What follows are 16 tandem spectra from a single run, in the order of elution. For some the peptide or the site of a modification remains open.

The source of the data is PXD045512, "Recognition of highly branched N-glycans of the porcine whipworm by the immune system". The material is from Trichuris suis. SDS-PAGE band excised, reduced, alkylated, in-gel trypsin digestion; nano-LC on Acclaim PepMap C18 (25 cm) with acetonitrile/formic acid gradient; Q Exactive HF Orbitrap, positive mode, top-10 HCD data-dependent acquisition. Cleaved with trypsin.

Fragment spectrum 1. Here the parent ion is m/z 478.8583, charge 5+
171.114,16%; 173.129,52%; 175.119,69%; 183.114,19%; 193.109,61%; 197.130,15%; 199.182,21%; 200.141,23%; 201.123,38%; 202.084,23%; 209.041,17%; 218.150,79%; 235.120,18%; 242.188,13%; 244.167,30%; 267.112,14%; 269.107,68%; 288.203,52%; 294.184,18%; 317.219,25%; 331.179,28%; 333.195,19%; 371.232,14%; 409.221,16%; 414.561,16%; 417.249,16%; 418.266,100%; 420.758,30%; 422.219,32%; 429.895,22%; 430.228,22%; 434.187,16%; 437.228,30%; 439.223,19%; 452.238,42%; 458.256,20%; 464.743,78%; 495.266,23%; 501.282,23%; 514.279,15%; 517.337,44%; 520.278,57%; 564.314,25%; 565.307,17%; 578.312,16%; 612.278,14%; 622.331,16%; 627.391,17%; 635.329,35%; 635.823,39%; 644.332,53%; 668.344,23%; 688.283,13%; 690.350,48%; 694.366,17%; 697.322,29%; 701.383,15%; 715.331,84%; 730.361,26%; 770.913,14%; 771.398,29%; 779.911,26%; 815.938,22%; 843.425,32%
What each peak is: 218.150 y2; 317.219 y3; 418.266 y4; 517.337 y5; 495.266 y10^2+; 202.084 b2; 694.366 b6; 565.307 b10^2+; 644.332 b12^2+; 429.895 b12^3+; 779.911 b15^2+; 520.278 b15^3+; 200.141 y2-18; 201.123 y2-17; 622.331 y13-17^2+; 635.329 b12-18^2+; 635.823 b12-17^2+; 770.913 b15-18^2+; 771.398 b15-17^2+; 371.232 int. VTVA; 409.221 int. HGTI; 430.228 b12^3+ M+1
Sequence: SNKVQHIQGHGTITGANEVTVAK with an M+1 precursor (confidence 0.90)

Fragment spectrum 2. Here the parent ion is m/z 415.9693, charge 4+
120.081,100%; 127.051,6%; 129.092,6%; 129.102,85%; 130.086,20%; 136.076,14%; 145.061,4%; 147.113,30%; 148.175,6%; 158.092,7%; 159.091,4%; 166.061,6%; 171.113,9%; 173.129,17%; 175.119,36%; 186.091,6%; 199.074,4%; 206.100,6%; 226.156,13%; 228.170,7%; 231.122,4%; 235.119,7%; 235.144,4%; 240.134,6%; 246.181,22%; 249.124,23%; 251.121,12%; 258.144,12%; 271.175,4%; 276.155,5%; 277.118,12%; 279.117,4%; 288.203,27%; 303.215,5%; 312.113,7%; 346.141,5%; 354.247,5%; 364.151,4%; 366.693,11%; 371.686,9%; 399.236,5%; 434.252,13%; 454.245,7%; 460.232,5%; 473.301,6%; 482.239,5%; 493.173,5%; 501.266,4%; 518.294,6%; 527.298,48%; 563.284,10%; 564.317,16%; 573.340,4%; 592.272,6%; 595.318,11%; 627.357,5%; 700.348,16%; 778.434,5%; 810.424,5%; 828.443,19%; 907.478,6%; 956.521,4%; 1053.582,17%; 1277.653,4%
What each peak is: 147.113 y1; 276.155 y2; 563.284 y4; 700.348 y5; 828.443 y6; 956.521 y7; 1053.582 y8; 527.298 y8^2+; 627.357 y10^2+; 279.117 b2; 129.102 y1-18; 130.086 y1-17; 258.144 y2-18; 810.424 y6-18; 518.294 y8-18^2+; 251.121 a2; 346.141 int. FES-18; 354.247 int. PKK; 364.151 int. FES; 120.081 imm F
Sequence: MFESIPKKHC(+71.04)IEK (confidence 0.75)

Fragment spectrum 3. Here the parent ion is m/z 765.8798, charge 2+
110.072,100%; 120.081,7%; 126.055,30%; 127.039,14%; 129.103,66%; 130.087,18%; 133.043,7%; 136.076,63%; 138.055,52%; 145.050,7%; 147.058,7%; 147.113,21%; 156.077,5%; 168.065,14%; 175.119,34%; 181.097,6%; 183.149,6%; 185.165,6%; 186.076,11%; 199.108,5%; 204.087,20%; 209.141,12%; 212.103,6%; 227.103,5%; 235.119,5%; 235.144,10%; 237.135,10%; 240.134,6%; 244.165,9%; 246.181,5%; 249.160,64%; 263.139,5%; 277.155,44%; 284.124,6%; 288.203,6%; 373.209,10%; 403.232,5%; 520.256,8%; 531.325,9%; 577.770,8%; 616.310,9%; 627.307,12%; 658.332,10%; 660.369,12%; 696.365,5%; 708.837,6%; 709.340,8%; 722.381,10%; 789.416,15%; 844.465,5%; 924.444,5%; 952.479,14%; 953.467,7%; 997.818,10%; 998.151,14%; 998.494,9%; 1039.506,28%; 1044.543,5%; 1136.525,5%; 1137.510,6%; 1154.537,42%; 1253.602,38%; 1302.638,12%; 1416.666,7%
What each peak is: 175.119 y1; 403.232 y3; 531.325 y4; 660.369 y5; 789.416 y6; 952.479 y7; 1039.506 y8; 520.256 y8^2+; 1154.537 y9; 577.770 y9^2+; 1253.602 y10; 627.307 y10^2+; 1416.666 y11; 708.837 y11^2+; 277.155 b2; 1136.525 y9-18; 1137.510 y9-17; 249.160 a2; 235.144 int. YV-28; 263.139 int. YV; 136.076 imm Y; 709.340 y11^2+ M+1
Sequence: IYVDSYEEKVER with an M+1 precursor (confidence 0.99)

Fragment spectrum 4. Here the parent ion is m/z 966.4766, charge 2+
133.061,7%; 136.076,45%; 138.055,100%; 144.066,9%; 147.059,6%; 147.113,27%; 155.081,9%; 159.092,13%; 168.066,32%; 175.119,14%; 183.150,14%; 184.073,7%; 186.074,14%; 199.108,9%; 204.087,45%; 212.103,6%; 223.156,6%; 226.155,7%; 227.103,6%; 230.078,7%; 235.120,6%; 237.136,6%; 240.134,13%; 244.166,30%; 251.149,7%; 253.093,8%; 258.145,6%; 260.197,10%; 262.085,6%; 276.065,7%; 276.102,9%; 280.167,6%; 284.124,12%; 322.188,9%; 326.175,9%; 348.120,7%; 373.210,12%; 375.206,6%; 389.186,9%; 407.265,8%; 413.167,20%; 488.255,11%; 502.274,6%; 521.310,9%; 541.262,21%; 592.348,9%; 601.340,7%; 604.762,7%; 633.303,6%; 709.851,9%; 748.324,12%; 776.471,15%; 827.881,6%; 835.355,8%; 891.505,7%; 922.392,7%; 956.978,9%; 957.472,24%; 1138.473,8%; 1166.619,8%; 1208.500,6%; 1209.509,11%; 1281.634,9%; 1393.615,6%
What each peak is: 147.113 y1; 260.197 y2; 407.265 y3; 521.310 y4; 592.348 y5; 776.471 y7; 891.505 y8; 1166.619 y11; 1281.634 y12; 709.851 y13^2+; 227.103 b2; 326.175 b3; 488.255 y9-17^2+; 633.303 b6-18; 748.324 b7-18; 835.355 b8-18; 922.392 b9-18; 1138.473 b11-18; 1209.509 b12-18; 1393.615 b14-18; 827.881 b16-18^2+; 199.108 a2; 957.472 precursor-18^2+; 375.206 int. NFI
Sequence: EPVTSHDSSTN(+0.98)ALANFIK (confidence 0.99)

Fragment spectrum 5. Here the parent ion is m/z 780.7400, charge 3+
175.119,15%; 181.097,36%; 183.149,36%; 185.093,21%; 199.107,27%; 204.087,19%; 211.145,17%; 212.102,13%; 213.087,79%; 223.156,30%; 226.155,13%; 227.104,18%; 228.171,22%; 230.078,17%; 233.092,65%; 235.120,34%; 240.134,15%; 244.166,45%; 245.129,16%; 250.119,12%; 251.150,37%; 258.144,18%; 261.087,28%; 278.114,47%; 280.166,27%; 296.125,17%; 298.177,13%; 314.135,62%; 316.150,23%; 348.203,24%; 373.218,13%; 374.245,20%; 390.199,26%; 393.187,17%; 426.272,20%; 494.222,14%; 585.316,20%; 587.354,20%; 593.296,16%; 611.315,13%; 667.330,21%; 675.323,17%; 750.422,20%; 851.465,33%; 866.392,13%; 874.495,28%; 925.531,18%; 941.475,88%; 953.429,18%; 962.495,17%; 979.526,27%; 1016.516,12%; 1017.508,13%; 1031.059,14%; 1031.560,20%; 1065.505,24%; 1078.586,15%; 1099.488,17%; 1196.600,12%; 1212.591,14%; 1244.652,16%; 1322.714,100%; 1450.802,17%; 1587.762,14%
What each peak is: 374.245 y3; 587.354 y5; 750.422 y6; 851.465 y7; 979.526 y8; 1078.586 y9; 1322.714 y11; 1450.802 y12; 874.495 y15^2+; 1031.059 y18^2+; 278.114 b2; 1016.516 b9; 962.495 y8-17; 261.087 b2-17; 250.119 a2; 280.166 int. PTV-18; 296.125 int. PDT-18; 298.177 int. PTV; 314.135 int. PDT; 426.272 int. PTVK; 1031.560 y18^2+ M+1
Sequence: YNPDTPTVKPFVQTYNVNLK with an M+2 precursor (confidence 0.99)

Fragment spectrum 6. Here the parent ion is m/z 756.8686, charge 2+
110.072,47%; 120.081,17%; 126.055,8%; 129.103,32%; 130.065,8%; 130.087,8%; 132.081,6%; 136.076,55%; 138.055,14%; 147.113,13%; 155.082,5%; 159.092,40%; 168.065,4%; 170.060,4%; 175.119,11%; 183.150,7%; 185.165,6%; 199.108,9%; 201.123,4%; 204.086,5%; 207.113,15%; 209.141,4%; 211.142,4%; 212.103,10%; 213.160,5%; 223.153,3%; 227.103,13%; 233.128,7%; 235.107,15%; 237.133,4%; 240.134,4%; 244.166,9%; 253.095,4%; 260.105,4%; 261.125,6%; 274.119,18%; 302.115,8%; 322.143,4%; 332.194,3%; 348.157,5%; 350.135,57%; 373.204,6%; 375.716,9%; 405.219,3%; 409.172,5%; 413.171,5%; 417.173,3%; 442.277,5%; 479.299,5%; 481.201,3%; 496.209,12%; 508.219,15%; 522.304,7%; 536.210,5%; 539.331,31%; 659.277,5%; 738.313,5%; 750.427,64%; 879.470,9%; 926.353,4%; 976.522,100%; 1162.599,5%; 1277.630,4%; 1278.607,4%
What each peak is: 175.119 y1; 442.277 y4; 539.331 y5; 750.427 y7; 375.716 y7^2+; 879.470 y8; 976.522 y9; 1162.599 y10; 1277.630 y11; 235.107 b2; 350.135 b3; 536.210 b4; 522.304 y5-17; 207.113 a2; 322.143 a3; 508.219 a4; 183.150 int. PL-28; 199.108 int. PE-28; 211.142 int. PL; 212.103 int. PN; 227.103 int. PE; 274.119 int. DW-28; 302.115 int. DW; 136.076 imm Y; 159.092 imm W
Sequence: YADWPEPNPPLGR with an M+1 precursor (confidence 0.99)

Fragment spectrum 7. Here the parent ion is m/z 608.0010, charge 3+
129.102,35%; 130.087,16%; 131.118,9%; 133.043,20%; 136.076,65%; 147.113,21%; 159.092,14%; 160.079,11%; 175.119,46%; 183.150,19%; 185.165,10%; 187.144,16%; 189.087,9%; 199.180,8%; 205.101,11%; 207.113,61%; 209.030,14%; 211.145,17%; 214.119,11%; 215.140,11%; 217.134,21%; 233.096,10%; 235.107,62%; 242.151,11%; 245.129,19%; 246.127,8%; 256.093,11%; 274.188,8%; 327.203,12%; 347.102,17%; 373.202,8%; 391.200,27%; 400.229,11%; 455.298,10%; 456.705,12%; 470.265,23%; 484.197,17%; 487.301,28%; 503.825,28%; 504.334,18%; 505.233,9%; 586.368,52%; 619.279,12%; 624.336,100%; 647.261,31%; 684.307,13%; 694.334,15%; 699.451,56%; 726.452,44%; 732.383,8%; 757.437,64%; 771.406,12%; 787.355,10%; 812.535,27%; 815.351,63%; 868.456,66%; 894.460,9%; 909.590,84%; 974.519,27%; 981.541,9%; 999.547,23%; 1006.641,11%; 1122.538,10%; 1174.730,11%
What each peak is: 175.119 y1; 274.188 y2; 487.301 y4; 586.368 y5; 699.451 y6; 812.535 y7; 909.590 y8; 455.298 y8^2+; 1006.641 y9; 503.825 y9^2+; 1174.730 y11; 233.096 b2; 484.197 b5; 647.261 b6; 815.351 b8; 456.705 b9^2+; 505.233 b10^2+; 1122.538 b11; 205.101 a2; 787.355 a8; 327.203 int. IVN; 136.076 imm Y
Sequence: MTGGHYPAPPLIVNVVR with an M+1 precursor (confidence 0.99)

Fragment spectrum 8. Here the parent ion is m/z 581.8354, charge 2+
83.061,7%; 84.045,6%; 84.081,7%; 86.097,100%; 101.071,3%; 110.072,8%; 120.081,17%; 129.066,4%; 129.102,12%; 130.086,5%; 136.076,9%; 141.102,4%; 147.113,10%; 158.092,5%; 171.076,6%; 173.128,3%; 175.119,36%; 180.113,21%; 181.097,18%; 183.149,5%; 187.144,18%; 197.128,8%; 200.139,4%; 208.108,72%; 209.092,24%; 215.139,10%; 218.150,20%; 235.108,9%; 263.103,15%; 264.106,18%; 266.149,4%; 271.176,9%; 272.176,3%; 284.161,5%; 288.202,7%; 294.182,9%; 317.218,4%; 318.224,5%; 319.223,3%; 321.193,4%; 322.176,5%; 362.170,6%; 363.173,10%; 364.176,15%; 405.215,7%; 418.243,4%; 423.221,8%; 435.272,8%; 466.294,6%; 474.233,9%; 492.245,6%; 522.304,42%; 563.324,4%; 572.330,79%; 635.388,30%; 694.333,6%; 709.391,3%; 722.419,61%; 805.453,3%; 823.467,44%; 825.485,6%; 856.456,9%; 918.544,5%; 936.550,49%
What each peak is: 175.119 y1; 288.202 y2; 435.272 y3; 522.304 y4; 635.388 y5; 722.419 y6; 823.467 y7; 936.550 y8; 158.092 y1-17; 271.176 y2-17; 418.243 y3-17; 805.453 y7-18; 918.544 y8-18; 208.108 b2-18; 209.092 b2-17; 321.193 b3-18; 322.176 b3-17; 423.221 b4-17; 709.391 b7-18; 856.456 b8-18; 101.071 a1; 572.330 precursor-18^2+; 187.144 int. LT-28; 197.128 int. LT-18; 215.139 int. LT; 235.108 int. SF; 84.045 imm Q-17; 86.097 imm L/I; 120.081 imm F
Sequence: QPLTSISFIR with an M+1 precursor (confidence 0.99)

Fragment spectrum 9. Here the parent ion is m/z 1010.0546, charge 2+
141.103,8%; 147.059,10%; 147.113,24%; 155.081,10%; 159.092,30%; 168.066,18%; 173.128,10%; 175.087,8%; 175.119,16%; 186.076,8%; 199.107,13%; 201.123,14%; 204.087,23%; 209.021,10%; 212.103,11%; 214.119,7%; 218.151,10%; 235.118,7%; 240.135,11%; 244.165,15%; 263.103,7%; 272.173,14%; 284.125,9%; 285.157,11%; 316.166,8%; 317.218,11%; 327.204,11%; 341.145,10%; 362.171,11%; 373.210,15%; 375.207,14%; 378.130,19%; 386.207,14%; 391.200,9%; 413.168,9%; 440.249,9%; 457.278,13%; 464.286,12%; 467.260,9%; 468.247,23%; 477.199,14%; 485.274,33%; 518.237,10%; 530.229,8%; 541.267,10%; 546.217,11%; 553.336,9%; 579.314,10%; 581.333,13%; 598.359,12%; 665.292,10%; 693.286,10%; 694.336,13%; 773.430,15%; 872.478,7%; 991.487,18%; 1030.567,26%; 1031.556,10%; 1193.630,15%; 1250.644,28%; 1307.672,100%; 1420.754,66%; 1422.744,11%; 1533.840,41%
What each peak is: 175.119 y1; 272.173 y2; 773.430 y8; 1030.567 y11; 1193.630 y12; 1250.644 y13; 1307.672 y14; 1420.754 y15; 1533.840 y16; 201.123 b2; 386.207 b4; 485.274 b5; 598.359 b6; 467.260 b5-18; 468.247 b5-17; 581.333 b6-17; 173.128 a2; 244.165 a3; 457.278 a5; 214.119 int. NV; 285.157 int. ANV; 327.204 int. NVI; 391.200 int. LGGY
Sequence: SLANVILGGYGTVSTAGGKPR with an M+1 precursor (confidence 0.99)

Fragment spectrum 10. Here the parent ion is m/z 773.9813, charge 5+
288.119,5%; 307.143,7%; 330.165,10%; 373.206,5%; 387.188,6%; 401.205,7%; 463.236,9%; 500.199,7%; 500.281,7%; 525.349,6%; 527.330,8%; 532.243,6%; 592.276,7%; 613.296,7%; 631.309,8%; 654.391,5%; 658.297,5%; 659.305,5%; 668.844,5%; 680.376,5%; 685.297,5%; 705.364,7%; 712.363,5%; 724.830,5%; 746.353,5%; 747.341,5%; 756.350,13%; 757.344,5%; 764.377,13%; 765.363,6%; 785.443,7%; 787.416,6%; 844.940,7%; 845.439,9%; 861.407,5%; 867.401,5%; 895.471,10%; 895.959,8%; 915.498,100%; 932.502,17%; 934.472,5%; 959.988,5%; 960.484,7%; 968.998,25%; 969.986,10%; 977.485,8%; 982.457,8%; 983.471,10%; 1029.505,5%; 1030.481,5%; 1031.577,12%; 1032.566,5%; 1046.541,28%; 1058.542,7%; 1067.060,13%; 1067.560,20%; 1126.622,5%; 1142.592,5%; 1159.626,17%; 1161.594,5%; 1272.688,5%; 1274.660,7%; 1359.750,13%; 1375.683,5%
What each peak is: 525.349 y4; 654.391 y5; 785.443 y6; 932.502 y7; 1031.577 y8; 1159.626 y9; 1272.688 y10; 1359.750 y11; 680.376 y11^2+; 787.416 y13^2+; 844.940 y14^2+; 895.471 y15^2+; 968.998 y16^2+; 1067.060 y18^2+; 1274.660 y23^2+; 631.309 b11^2+; 867.401 b17^2+; 1142.592 y9-17; 959.988 y16-18^2+; 960.484 y16-17^2+; 1058.542 y18-17^2+; 1030.481 b20-17^2+; 288.119 int. GTE; 845.439 y14^2+ M+1; 1067.560 y18^2+ M+1
Sequence: VNPSLTHN(+0.98)NPWGTEGGAPVFTDDVSLQVFMEHLKK (confidence 0.20); VNPSLTHNN(+0.98)PWGTEGGAPVFTDDVSLQVFMEHLKK (confidence 0.20); VN(+0.98)PSLTHNNPWGTEGGAPVFTDDVSLQVFMEHLKK (confidence 0.15); VNPSLTHNNPWGTEGGAPVFTDDVSLQVFMEHLKK with an M+1 precursor (confidence 0.10)

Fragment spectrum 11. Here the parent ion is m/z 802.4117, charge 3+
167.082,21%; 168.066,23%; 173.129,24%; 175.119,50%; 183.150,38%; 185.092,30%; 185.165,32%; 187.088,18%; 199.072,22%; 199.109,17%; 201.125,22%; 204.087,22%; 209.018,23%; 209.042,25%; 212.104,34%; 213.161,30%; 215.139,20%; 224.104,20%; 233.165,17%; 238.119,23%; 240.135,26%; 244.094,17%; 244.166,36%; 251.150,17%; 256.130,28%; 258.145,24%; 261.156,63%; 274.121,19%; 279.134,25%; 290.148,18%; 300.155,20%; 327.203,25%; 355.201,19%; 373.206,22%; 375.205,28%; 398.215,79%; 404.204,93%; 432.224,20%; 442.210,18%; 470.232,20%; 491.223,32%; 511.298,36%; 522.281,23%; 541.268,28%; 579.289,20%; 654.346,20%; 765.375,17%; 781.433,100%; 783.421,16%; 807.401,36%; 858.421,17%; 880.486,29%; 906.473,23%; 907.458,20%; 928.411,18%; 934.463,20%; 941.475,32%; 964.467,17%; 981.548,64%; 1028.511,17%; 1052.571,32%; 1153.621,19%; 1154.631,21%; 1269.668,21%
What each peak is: 261.156 y3; 398.215 y4; 511.298 y5; 781.433 y8; 880.486 y9; 981.548 y10; 1052.571 y11; 1153.621 y12; 858.421 b9; 187.088 b2-18; 442.210 b5-18; 541.268 b6-18; 238.119 int. PSA-18; 240.135 int. SAV-18; 256.130 int. PSA; 258.145 int. SAV; 300.155 int. LAD; 327.203 int. NVI; 373.206 int. TATV; 1154.631 y12 M+1
Sequence: FGPSAVLADFEDTATVGNVIHGGK with an M+3 precursor (confidence 0.90)

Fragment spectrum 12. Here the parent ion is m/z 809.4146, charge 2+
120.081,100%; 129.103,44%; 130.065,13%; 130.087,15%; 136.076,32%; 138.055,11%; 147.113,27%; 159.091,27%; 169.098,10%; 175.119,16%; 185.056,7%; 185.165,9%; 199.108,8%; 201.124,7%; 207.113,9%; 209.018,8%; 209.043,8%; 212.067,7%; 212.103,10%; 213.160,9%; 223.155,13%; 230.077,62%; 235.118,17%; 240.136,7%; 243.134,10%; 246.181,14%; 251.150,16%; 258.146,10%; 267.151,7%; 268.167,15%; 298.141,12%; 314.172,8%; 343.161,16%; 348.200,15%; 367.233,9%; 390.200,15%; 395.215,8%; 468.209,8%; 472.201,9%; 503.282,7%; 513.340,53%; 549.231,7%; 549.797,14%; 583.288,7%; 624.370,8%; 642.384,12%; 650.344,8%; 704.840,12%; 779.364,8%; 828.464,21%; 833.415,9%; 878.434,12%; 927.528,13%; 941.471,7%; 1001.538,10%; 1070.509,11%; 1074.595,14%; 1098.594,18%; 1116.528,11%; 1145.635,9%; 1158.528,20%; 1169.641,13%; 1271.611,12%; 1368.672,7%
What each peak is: 147.113 y1; 246.181 y2; 513.340 y5; 642.384 y6; 828.464 y7; 927.528 y8; 1074.595 y9; 1145.635 y10; 230.077 b2; 343.161 b3; 472.201 b4; 129.103 y1-18; 130.087 y1-17; 624.370 y6-18; 212.067 b2-18; 169.098 int. PA; 243.134 int. LE; 268.167 int. PAV; 298.141 int. EPA; 314.172 int. LEA; 367.233 int. PAVV; 120.081 imm F; 159.091 imm W
Sequence: DNLEAFVWEPAVVK with an M+1 precursor (confidence 0.99)

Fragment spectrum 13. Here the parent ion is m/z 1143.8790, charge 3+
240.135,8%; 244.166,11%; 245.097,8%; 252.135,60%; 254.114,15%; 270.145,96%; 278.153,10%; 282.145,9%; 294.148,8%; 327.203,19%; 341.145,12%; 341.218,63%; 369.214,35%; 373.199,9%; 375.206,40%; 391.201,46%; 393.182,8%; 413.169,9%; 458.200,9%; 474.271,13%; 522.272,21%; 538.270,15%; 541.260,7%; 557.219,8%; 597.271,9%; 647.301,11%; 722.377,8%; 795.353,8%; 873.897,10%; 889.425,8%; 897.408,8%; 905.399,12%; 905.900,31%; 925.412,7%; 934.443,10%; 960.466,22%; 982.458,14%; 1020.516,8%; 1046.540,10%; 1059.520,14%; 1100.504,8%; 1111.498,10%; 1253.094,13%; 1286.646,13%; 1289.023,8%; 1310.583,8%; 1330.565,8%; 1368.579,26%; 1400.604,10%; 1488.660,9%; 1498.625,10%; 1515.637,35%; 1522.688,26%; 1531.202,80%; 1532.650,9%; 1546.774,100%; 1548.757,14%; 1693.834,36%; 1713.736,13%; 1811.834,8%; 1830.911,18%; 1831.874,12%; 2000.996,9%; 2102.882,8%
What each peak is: 647.301 y5; 889.425 y7; 960.466 y8; 1059.520 y9; 1286.646 y12; 1546.774 y14; 1693.834 y15; 1830.911 y16; 2000.996 y18; 1253.094 y22^2+; 1531.202 y27^2+; 270.145 b3; 369.214 b4; 925.412 b9; 1522.688 y27-17^2+; 252.135 b3-18; 341.218 a4; 327.203 int. GAVV; 557.219 int. PSEQD
Sequence: PTAVPSEQDMNQMGLHFPYGAVVALEEVEDR (confidence 0.90)

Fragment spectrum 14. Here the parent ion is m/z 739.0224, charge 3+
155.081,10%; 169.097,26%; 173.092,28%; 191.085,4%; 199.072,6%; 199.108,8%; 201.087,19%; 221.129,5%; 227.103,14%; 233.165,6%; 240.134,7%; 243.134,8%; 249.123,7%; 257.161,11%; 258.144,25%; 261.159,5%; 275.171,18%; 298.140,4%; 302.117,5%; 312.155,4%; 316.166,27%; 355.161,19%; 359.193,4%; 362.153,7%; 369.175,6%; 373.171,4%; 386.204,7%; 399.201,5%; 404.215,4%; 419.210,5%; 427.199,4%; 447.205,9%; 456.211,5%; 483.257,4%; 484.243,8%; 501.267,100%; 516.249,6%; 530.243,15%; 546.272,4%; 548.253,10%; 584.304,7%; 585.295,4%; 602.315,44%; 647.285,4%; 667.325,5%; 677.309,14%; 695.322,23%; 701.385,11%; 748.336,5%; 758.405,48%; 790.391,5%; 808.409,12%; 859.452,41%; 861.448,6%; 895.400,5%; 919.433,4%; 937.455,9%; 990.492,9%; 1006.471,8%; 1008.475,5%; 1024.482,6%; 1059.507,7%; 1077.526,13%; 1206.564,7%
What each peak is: 275.171 y2; 404.215 y3; 501.267 y4; 602.315 y5; 701.385 y6; 758.405 y7; 859.452 y8; 990.492 y9; 1077.526 y10; 1206.564 y11; 201.087 b2; 298.140 b3; 369.175 b4; 516.249 b5; 647.285 b6; 748.336 b7; 895.400 b8; 257.161 y2-18; 258.144 y2-17; 386.204 y3-18; 483.257 y4-18; 484.243 y4-17; 584.304 y5-18; 585.295 y5-17; 1059.507 y10-18; 173.092 a2; 169.097 int. PA; 199.108 int. TP; 221.129 int. TF-28; 227.103 int. EP; 233.165 int. FL-28; 243.134 int. LE; 249.123 int. TF; 261.159 int. FL; 316.166 int. PAF; 355.161 int. PEQ; 359.193 int. TGVT; 447.205 int. PAFM; 456.211 int. TPEQ; 548.253 int. PAFMT; 695.322 int. PAFMTF
Sequence: AEPAFMTFLESMTGVTPEQK with an M+1 precursor (confidence 0.99)

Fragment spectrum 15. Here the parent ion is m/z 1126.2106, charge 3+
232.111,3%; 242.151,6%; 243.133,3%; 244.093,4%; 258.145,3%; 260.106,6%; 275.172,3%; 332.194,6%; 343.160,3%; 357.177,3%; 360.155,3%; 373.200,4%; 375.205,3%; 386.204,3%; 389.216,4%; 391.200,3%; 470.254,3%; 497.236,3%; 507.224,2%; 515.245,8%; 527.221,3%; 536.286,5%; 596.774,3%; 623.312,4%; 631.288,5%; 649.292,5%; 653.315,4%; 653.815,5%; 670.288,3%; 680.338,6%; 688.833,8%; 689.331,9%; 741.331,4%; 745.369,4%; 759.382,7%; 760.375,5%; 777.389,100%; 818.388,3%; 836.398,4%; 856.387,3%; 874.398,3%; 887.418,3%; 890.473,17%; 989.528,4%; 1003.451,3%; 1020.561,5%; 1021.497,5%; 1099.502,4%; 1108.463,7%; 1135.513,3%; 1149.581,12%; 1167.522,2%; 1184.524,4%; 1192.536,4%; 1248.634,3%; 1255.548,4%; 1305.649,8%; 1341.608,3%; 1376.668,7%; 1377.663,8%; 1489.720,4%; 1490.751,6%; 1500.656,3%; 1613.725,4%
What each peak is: 275.172 y2; 332.194 y3; 536.286 y5; 623.312 y6; 680.338 y7; 777.389 y8; 890.473 y9; 989.528 y10; 1149.581 y11; 1248.634 y12; 1305.649 y13; 258.145 b3; 386.204 b4; 515.245 b5; 874.398 b8; 1184.524 b10; 1255.548 b11; 1500.656 b13; 1613.725 b14; 759.382 y8-18; 760.375 y8-17; 497.236 b5-18; 856.387 b8-18; 1003.451 b9-18; 1167.522 b10-17; 232.111 int. VC(+57.02)-28; 243.133 int. LE; 244.093 int. EN; 260.106 int. VC(+57.02); 357.177 int. LEN; 360.155 int. PDF; 507.224 int. PDFF; 670.288 int. PDFFY
Sequence: SLGQEPDFFYAMNLLENTGVC(+57.02)VIPGSGFGQK with an M+1 precursor (confidence 0.95)

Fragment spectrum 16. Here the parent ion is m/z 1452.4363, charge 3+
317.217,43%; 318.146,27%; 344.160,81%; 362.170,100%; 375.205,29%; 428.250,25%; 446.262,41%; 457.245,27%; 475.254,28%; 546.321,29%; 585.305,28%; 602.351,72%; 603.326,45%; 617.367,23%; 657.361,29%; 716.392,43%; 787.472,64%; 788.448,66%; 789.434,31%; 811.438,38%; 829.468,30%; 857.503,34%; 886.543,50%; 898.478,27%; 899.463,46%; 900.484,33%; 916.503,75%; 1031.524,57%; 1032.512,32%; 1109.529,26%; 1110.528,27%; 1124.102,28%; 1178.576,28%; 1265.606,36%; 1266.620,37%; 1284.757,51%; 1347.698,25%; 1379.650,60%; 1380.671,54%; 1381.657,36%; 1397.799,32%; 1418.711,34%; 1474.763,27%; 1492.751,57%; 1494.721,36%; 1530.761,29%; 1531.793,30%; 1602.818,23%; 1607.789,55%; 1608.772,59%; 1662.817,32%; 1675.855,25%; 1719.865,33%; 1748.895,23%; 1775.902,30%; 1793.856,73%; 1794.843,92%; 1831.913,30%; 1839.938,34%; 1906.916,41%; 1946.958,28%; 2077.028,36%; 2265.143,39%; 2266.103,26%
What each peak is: 317.217 y3; 446.262 y4; 602.351 y6; 1031.524 y9; 1178.576 y10; 1265.606 y11; 1379.650 y12; 1492.751 y13; 1607.789 y14; 1793.856 y15; 1906.916 y16; 2077.028 y18; 1662.817 y28^2+; 1775.902 y30^2+; 1839.938 y32^2+; 916.503 b9; 428.250 y4-18; 898.478 y8-18; 899.463 y8-17; 657.361 b6-18; 344.160 int. TPY-18; 362.170 int. TPY; 475.254 int. PYTL; 1266.620 y11 M+1
Sequence: VTPYTLGALIAMYEHKIFVQ(+0.98)GIIWDINSFDQWGVELGK with an M+2 precursor (confidence 0.85)